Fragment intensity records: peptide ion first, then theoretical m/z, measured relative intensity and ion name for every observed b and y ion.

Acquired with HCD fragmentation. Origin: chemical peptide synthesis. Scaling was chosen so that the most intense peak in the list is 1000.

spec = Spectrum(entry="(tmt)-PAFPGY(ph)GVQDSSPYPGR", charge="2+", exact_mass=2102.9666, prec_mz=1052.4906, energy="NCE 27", Mz=np.array([175.119,329.193,398.260,545.328,589.309,642.381,676.341,699.403,763.373,780.330,878.400,942.432,999.454,1006.459,1098.522,1162.549,1226.581,1341.608,1428.640,1515.672,1559.653,1706.721,1775.788,1777.758]), rel=np.array([50,260,360,1000,200,20,80,20,640,40,60,30,20,40,40,30,30,310,30,20,430,80,70,20]), label=["y1+","y3+","b2+","b3+","y5+","b4+","y6+","b5+","y7+","y14++","y8+","b6+","b7+","y9+","b8+","y11+","b9+","b10+","b11+","b12+","y14+","y15+","b14+","y16+"])

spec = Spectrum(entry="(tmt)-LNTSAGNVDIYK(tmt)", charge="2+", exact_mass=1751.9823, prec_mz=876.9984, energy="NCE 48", Mz=np.array([343.254,376.276,457.297,539.339,558.345,645.377,652.423,716.414,767.450,773.435,866.518,887.478,986.547,1037.583,1101.574]), rel=np.array([1000,710,760,400,310,280,180,130,50,160,20,190,30,10,120]), label=["b1+","y1+","b2+","y2+","b3+","b4+","y3+","b5+","y4+","b6+","y5+","b7+","b8+","y7+","b9+"])

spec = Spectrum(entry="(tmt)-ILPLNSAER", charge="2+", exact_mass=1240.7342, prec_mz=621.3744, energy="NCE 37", Mz=np.array([175.119,304.162,343.254,375.199,393.709,456.338,462.231,553.391,576.274,666.475,689.358,780.518,786.410,867.550,899.495,938.587,1067.630]), rel=np.array([700,30,1000,50,30,950,70,50,80,290,60,170,960,130,640,90,180]), label=["y1+","y2+","b1+","y3+","y7++","b2+","y4+","b3+","y5+","b4+","y6+","b5+","y7+","b6+","y8+","b7+","b8+"])